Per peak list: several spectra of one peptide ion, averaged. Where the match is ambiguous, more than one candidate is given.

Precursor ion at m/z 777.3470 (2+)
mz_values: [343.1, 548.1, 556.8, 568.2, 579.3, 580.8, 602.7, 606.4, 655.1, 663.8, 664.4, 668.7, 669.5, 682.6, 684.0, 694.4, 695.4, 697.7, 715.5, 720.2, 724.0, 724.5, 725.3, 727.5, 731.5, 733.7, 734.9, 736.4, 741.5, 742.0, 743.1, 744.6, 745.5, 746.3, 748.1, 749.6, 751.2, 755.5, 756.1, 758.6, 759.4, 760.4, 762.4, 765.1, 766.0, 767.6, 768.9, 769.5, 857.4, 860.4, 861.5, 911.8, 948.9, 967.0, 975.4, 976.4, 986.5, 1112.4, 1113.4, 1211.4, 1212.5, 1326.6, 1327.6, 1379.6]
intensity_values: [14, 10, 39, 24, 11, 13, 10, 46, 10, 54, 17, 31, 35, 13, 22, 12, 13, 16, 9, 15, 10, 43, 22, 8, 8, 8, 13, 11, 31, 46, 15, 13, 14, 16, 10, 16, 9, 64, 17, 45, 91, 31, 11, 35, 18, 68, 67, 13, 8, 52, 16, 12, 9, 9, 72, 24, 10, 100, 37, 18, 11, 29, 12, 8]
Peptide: NIDVHDYETYER
How sure: confident
Alternative assignments: none close
Mods: none | Molecular formula: C67H96N18O25 | Calculated mass: 1552.6794 Da | Matched intensity: 38% | Cleavages seen: 9 of 11 | From protein: Tyrosine-protein phosphatase CDC14 homolog (clp1, Q9P7H1) | Protein positions: 166-177 | Taxon: Schizosaccharomyces pombe
Ion assignments: b3+ (343.1), y8++ (556.8), y4+ (568.2), b5+ (579.3), y9++ (606.4), y10++ (663.8), b6+ (694.4), y11++ (720.2), b7+ (857.4), y6+ (860.4), y6+ isotope (861.5), y7+ (975.4), y7+ isotope (976.4), b8+ (986.5), y8+ (1112.4), y8+ isotope (1113.4), y9+ (1211.4), y9+ isotope (1212.5), y10+ (1326.6), y10+ isotope (1327.6), b11+ (1379.6)

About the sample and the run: The biological material was derived from Schizosaccharomyces pombe. The data were collected using CID fragmentation. Low-resolution MS/MS; allow 0.5 m/z on fragment masses.